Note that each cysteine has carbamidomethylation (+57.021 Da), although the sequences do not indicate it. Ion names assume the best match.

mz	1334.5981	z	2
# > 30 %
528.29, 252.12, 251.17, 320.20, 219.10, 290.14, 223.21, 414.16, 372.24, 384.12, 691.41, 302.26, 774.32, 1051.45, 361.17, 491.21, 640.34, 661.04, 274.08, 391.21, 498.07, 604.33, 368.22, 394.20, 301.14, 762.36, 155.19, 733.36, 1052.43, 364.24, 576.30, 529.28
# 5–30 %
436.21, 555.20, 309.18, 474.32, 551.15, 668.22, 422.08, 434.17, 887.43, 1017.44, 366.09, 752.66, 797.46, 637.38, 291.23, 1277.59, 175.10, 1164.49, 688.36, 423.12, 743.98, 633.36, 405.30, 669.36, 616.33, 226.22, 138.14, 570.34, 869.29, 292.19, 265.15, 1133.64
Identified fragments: 391.21 = y3, 528.29 = y4, 691.41 = y5, 762.36 = y6, 1051.45 = y8, 1164.49 = y9, 1277.59 = y10, 384.12 = b3, 498.07 = b4, 555.20 = b5, 668.22 = b6, 797.46 = b7, 1017.44 = b9, 366.09 = b3-H2O, 219.10 = a2, 640.34 = a6, 529.28 = y4 13C, 1052.43 = y8 13C
Sequence: M(ox)VHNGIEYGDMQLICEAYHLMK (confidence 99%)
Modified residues: oxidation on M1; Monoisotopic mass: 2667.1954 Da; Error: -5.1 ppm; Intensity explained: 31%; Backbone bonds with an ion: 13 of 21; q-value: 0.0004; Protein match: 6-phosphogluconate dehydrogenase, decarboxylating (PGD, P52209); Position in protein: 185-206; Protein's organism: Homo sapiens

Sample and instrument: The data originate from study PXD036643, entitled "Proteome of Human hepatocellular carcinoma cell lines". Sample source (organism): Homo sapiens. Experimental condition: run type: fraction series; strain: HCCLM3; material: cultured cells; health: hepatocellular carcinoma; medium: DMEM with 10% fetal bovine serum; extract: whole-cell lysate tryptic peptides, high-pH reversed-phase fractionated; fraction: 6. Proteins were digested with trypsin. The mass spectrometer used was Q Exactive HF, with HCD as the fragmentation method. Fragments were measured at unit resolution, so match them within 0.5 m/z.